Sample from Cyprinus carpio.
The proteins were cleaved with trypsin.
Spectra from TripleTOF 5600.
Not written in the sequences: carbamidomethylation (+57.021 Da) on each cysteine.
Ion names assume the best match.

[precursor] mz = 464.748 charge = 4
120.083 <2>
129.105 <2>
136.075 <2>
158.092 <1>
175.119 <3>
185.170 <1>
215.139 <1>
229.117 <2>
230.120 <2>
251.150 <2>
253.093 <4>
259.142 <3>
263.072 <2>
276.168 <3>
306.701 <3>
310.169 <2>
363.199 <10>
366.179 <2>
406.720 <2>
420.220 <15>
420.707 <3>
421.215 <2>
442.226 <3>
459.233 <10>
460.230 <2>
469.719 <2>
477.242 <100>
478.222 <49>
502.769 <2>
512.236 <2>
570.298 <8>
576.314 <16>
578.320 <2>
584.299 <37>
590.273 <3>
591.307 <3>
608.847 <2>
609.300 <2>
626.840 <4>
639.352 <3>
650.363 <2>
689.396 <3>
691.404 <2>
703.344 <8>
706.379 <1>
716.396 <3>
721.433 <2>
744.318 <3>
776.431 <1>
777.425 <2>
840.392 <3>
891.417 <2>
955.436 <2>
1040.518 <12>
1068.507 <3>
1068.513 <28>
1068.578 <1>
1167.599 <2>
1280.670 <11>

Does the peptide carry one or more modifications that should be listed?
The answer is yes: oxidation on M1.

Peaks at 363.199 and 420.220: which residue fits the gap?
Subtraction gives 57.021, which matches the residue mass of glycine (G) (57.021).

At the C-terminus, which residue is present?
The residue is arginine (R).

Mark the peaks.
* 158.092 = y1-NH3
* 175.119 = y1
* 230.120 = y5-H2O(2+)
* 251.150 = int. IH
* 253.093 = int. HD
* 259.142 = y2-NH3
* 263.072 = b2
* 276.168 = y2
* 363.199 = y3
* 366.179 = int. IHD
* 420.220 = y4
* 420.707 = b7(2+)
* 459.233 = y5-H2O
* 477.242 = y5
* 478.222 = b8(2+)
* 576.314 = y6
* 584.299 = b10(2+)
* 639.352 = b6-CH4SO
* 689.396 = y7
* 703.344 = b6
* 840.392 = b7
* 955.436 = b8
* 1040.518 = a9
* 1068.513 = b9
* 1167.599 = b10
* 1280.670 = b11

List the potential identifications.
  M(+15.99)DKAQIHDIVLVGGSTR - 0.85
  MDKSQIHDIVLVGGSTR - 0.10
Different peptides fit this precursor.

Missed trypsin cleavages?
1 in total, after K3.

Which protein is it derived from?
Heat shock cognate 71 kDa protein (A0A8C1YJ33), residues 358 to 374; number of other genes with the same peptide: 41.